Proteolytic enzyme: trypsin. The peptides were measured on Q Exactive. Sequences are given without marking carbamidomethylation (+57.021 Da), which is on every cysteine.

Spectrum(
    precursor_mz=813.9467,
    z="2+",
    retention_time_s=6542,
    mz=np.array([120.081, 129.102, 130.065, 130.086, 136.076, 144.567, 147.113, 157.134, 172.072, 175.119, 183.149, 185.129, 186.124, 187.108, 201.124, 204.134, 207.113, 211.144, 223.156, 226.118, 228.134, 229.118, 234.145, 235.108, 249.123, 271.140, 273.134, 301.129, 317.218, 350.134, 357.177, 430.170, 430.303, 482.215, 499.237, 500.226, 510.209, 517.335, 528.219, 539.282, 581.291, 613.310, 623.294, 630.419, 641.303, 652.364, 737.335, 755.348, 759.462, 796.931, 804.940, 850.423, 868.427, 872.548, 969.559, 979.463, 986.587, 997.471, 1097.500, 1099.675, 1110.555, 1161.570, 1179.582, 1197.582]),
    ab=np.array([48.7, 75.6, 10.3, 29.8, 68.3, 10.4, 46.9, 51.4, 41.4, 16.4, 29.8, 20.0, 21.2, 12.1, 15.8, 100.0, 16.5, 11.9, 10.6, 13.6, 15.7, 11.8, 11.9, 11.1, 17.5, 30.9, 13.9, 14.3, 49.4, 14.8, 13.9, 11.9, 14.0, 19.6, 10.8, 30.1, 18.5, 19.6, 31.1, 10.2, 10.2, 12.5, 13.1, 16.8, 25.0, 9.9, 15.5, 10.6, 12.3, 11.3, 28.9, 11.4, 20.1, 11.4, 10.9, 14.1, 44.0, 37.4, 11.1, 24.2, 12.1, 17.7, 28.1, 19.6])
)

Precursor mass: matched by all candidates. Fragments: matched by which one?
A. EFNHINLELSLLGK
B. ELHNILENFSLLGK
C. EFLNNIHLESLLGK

A - EFNHINLELSLLGK. Matched b and y ions: 18 for A, 7 for B and 9 for C.

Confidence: 99%
Peak annotations:
147.113,y1
204.134,y2
317.218,y3
430.303,y4
517.335,y5
630.419,y6
759.462,y7
872.548,y8
986.587,y9
1099.675,y10
528.219,b4
641.303,b5
755.348,b6
868.427,b7
997.471,b8
499.237,b8 2+
1110.555,b9
1197.582,b10
129.102,y1-H2O
130.086,y1-NH3
186.124,y2-H2O
187.108,y2-NH3
969.559,y9-NH3
510.209,b4-H2O
623.294,b5-H2O
737.335,b6-H2O
850.423,b7-H2O
979.463,b8-H2O
1179.582,b10-H2O
249.123,a2
500.226,a4
613.310,a5
804.940,p-H2O 2+
201.124,int(LS)
228.134,int(IN)
357.177,int(NLE)
120.081,F immonium